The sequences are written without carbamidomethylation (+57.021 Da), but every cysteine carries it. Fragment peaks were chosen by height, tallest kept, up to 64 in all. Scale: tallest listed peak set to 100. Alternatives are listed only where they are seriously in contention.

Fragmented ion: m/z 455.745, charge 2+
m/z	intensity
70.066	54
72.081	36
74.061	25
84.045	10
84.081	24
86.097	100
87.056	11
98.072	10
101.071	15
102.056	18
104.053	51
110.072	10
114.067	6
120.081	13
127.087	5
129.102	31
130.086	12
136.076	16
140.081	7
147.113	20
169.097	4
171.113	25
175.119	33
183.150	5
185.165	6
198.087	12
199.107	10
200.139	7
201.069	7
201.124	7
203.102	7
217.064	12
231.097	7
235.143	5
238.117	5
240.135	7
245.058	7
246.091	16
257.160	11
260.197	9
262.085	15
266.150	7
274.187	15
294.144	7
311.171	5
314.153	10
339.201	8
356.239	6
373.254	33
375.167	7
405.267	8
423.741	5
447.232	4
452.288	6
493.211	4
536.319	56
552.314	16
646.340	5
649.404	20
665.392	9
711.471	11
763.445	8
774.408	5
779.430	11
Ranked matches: {"M[Oxidation]NIYVVR": "99%"}
PTMs: oxidation on M1 | Calculated mass: 909.4742 Da | Matched intensity: 46% | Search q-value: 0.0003 | From protein: Phosphoglucomutase (ANACAC_02851, B0MH89) | Organism: Anaerostipes caccae | Neutral mass: 909.475 Da | Order taken from the database: none
Fragment annotation: 72.081 = imm. V, 86.097 = imm. L/I, 87.056 = imm. N, 104.053 = imm. M, 136.076 = imm. Y, 175.119 = y1, 198.087 = b2-CH4SO, 245.058 = b2-NH3, 257.160 = y2-NH3, 262.085 = b2, 274.187 = y2, 311.171 = b3-CH4SO, 373.254 = y3, 375.167 = b3, 447.232 = p-NH3 2+, 536.319 = y4, 649.404 = y5, 763.445 = y6

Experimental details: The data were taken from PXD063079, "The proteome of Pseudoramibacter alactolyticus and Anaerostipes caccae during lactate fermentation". Species listed for the study: Anaerostipes caccae and Pseudoramibacter alactolyticus. Recorded for this sample: material: cells; time: mid-exponential phase. Proteins were cut into peptides with trypsin. Mass spectrometer Q Exactive, fragmentation HCD.